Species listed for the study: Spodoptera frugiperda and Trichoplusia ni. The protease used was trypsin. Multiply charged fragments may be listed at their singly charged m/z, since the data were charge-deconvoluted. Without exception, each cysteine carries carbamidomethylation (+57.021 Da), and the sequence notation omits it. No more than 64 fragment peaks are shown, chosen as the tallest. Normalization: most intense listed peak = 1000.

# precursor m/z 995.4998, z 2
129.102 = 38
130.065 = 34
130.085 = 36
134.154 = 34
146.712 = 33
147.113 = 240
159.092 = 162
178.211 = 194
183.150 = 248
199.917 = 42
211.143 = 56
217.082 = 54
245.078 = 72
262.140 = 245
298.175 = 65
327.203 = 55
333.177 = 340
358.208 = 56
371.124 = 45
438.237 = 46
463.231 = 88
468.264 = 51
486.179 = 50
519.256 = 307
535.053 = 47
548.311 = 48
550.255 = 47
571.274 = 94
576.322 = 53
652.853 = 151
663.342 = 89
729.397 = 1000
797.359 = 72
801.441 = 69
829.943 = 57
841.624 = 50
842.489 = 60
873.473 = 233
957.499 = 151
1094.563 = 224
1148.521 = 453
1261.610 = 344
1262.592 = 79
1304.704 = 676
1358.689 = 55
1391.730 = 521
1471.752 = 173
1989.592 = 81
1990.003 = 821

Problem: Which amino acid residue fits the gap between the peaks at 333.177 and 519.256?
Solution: The distance between the peaks is 186.079, which fits the residue mass of tryptophan (W), 186.079.

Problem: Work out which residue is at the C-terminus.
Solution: It is lysine (K).

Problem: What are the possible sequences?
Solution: DESGPISPLHDIPLWADK
Reliability: 0.99
Alternative assignments: nothing close

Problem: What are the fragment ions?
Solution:
147.113	y1 +K
262.140	y2 +D
333.177	y3 +A
519.256	y4 +W
729.397	y6 +PL
842.489	y7 +I
957.499	y8 +D
1094.563	y9 +H
1304.704	y11 +PL
652.853	y11²⁺
1391.730	y12 +S
801.441	y14²⁺ +PI
829.943	y15²⁺ +G
873.473	y16²⁺ +S
245.078	b2 +DE
486.179	b5 +SGP
1148.521	b11
1261.610	b12 +I
1471.752	b14 +PL
129.102	y1-H2O
130.085	y1-NH3
371.124	b4-H2O
217.082	a2
1990.003	precursor
183.150	int PI-CO
211.143	int PI
298.175	int PIS
463.231	int PLHD
468.264	int PLWA
159.092	imm(W)

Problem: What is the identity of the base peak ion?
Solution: m/z 729.397 is assigned as y6, that is, the last 6 residues (PLWADK), charge 1+.

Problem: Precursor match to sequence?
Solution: Against the calculated m/z of 995.4995, the error is +0.3 ppm.

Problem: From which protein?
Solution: Inorganic pyrophosphatase (LOC118282016, A0A9R0ETK2, Spodoptera frugiperda), residues 72 to 89; number of other genes with the same peptide: 1.